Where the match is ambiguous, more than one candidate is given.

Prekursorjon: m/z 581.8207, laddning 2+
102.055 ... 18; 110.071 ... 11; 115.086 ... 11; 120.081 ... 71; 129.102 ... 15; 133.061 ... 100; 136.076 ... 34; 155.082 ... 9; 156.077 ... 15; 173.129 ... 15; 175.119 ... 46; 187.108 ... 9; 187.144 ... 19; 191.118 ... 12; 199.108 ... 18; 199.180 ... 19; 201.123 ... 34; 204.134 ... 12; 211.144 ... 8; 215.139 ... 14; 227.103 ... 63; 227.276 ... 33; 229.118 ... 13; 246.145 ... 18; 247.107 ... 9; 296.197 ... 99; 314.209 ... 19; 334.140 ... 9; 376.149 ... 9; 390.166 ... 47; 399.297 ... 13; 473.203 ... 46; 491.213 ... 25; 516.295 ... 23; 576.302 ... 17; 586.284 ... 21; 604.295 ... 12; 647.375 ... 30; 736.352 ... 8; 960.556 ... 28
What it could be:
1) LSIIPEYTLN [99%]
Mods: none
Elemental formula: C54H87N11O17
Monoisotopic mass: 1161.6281 Da
Error: -1.1 ppm
Backbone bonds with an ion: 5 of 9
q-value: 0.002
Order taken from the database: L1-S2, P5-T8
Matched peaks: Imm-E at 102.06, y1 at 133.06, Imm-Y at 136.08, a2 at 173.13, b2 at 201.12, y2-NH3 at 229.12, y2 at 246.15, b3-H2O at 296.20, b3 at 314.21, internal-PEY at 390.17, internal-PEYT at 491.21, internal-PEYTL at 604.30, y6 at 736.35

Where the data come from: The protease here was trypsin. MS2 fragmentation method: HCD.